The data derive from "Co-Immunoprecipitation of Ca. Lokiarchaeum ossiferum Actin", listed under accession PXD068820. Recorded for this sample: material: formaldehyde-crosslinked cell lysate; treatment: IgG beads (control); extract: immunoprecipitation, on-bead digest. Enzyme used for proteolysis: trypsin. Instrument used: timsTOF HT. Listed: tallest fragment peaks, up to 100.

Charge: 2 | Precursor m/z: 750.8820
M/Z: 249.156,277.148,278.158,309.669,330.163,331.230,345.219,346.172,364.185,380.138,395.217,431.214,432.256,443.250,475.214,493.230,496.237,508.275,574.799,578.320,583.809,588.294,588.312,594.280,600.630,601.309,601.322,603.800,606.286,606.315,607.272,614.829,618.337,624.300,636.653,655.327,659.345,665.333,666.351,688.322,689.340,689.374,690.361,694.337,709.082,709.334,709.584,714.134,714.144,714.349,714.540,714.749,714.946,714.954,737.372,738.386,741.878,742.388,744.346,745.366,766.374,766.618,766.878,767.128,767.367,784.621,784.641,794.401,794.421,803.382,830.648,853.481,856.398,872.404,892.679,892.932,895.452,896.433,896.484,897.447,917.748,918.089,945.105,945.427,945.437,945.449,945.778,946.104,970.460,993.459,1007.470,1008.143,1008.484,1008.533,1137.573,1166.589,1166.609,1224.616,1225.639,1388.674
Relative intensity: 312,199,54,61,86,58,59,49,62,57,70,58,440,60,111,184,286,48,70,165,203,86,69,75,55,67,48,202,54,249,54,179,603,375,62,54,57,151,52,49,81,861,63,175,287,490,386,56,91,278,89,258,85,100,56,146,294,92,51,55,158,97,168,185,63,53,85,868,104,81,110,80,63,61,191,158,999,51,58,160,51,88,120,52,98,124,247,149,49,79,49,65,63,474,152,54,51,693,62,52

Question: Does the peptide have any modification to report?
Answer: Modifications to report: none.

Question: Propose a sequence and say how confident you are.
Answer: LYSELTGIQYGEK [very strong]

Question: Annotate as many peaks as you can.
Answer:
249.156,a2
330.163,int. SEL
346.172,b3-H2O
364.185,b3
431.214,int. SELT
475.214,b4-H2O
493.230,b4
496.237,y4
578.320,a5
588.294,b5-H2O
603.800,y11-H2O(2+)
606.286,y5-H2O
606.315,b5
607.272,y5-NH3
624.300,y5
689.340,b6-H2O
694.337,y12(2+)
737.372,y6
741.878,precursor-H2O(2+)
794.401,y7
895.452,y8
1008.533,y9
1137.573,y10
1224.616,y11

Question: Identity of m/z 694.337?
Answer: Ion y12(2+) is the peak at m/z 694.337: the last 12 residues (YSELTGIQYGEK), charge 2+.